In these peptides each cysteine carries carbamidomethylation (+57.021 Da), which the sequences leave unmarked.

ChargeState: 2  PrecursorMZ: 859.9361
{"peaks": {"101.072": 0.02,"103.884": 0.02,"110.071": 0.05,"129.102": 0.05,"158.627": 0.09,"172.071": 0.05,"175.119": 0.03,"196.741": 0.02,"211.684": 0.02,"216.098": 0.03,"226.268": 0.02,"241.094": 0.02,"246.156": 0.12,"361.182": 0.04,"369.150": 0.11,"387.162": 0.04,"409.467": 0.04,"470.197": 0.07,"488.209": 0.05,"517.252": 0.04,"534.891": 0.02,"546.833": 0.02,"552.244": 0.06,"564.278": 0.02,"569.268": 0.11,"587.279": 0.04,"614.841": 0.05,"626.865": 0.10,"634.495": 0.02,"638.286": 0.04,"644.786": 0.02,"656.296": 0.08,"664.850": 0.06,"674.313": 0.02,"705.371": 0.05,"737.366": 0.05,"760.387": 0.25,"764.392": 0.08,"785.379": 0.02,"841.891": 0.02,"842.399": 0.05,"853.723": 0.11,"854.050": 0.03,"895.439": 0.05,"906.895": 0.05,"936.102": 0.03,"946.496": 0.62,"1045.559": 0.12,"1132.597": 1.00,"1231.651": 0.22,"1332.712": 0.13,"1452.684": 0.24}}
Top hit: NGSQTVSVSVSQALDAR (0.99)
Theoretical neutral mass: 1717.8595 Da; Precursor error: -1.1 ppm; Organism: Homo sapiens; Precursor neutral mass: 1717.858 Da
Ion assignments:
* 1132.597 = y11
* 946.496 = y9
* 760.387 = y7
* 1231.651 = y12
* 1332.712 = y13
* 1045.559 = y10
* 246.156 = y2
* 369.150 = b4-H2O
* 569.268 = b6-H2O
* 656.296 = b7-H2O
* 470.197 = b5-H2O
* 842.399 = b9-H2O
* 488.209 = b5
* 172.071 = b2
* 387.162 = b4
* 361.182 = y3
* 587.279 = b6
* 175.119 = y1
* 216.098 = internal-SQ
* 241.094 = b3-H2O
* 674.313 = b7
* 101.072 = immonium Q

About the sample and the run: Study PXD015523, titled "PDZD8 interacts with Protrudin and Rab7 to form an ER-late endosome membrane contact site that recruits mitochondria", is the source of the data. The sample was taken from Homo sapiens. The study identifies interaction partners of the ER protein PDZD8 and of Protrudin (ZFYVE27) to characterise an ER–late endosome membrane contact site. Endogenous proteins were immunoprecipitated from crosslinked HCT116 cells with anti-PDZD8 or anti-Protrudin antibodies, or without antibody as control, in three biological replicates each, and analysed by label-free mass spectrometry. Experimental condition: strain: HCT116; material: cells; treatment: DSP crosslinking; extract: immunoprecipitation, on-bead tryptic digest. The protease used was trypsin. Acquired on Q Exactive Plus. Fragment m/z values are singly charged equivalents where a charge could be assigned, and as recorded otherwise.